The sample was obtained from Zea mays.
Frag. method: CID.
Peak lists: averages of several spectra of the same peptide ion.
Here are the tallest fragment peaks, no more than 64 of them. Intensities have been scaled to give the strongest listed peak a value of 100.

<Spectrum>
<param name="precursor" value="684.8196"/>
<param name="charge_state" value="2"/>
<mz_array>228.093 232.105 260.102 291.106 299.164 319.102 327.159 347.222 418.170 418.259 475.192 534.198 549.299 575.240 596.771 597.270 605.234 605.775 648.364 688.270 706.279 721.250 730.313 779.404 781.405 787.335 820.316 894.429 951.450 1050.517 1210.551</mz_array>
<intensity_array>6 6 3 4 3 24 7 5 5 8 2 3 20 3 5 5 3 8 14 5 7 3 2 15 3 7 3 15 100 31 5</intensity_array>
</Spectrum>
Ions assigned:
ion	m/z
y3	347.222
y4	418.259
y5	549.299
y6	648.364
y7	779.404
y8	894.429
y9	951.450
y10	1050.517
y11	1210.551
y11^2	605.775
b3	319.102
b4	418.170
b5	475.192
b7	721.250
b8	820.316
y11-H2O^2	596.771
y11-NH3^2	597.270
a3	291.106
int. C[Carbamidomethyl]V-CO	232.105
int. C[Carbamidomethyl]V	260.102
Ranking:
- SAC[Carbamidomethyl]VGDMVMATVK (99%)
Modifications: carbamidomethylation on C3 | Calculated mass: 1367.6247 Da | Bonds covered: 9 of 12